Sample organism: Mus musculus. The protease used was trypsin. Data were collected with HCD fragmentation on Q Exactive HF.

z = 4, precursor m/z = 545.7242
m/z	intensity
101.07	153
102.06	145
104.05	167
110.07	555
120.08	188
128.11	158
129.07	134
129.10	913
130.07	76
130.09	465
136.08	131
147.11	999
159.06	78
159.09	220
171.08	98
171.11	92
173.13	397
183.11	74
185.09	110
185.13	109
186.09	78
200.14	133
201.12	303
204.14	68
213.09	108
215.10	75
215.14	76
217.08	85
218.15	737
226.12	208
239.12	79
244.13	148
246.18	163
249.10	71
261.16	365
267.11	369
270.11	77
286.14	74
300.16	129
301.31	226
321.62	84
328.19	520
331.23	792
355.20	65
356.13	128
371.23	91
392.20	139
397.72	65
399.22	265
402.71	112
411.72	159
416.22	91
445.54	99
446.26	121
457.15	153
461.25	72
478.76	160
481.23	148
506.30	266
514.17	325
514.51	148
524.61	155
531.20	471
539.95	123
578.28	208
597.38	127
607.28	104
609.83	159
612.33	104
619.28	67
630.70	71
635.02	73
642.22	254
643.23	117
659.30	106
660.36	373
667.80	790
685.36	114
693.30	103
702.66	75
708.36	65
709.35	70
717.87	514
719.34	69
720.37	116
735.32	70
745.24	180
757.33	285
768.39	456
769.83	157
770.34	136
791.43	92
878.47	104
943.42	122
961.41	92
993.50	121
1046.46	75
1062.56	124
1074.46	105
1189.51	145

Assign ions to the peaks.
147.11: y(1), 129.10: y(1)-H2O, 667.80: y(11)²⁺, 110.07: imm. H, 130.09: y(1)-NH3, 267.11: b(2), 261.16: y(2), 514.17: b(5), 642.22: b(6), 159.09: imm. W, 578.28: y(4), 745.24: b(7), 104.05: imm. M, 769.83: y(13)²⁺, 101.07: imm. Q, 457.15: b(4), 244.13: y(2)-NH3, 102.06: imm. E, 392.20: y(3), 693.30: y(5), 445.54: y(11)³⁺, 961.41: y(8)-NH3, 321.62: b(6)²⁺, 239.12: a(2), 286.14: internal EGV, 249.10: b(2)-H2O, 619.28: y(10)²⁺

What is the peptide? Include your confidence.
HESCGQCTPCREGVDWMNK
Assignment confidence: firm, 99%

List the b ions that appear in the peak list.
b2, b4, b5, b6 and b7.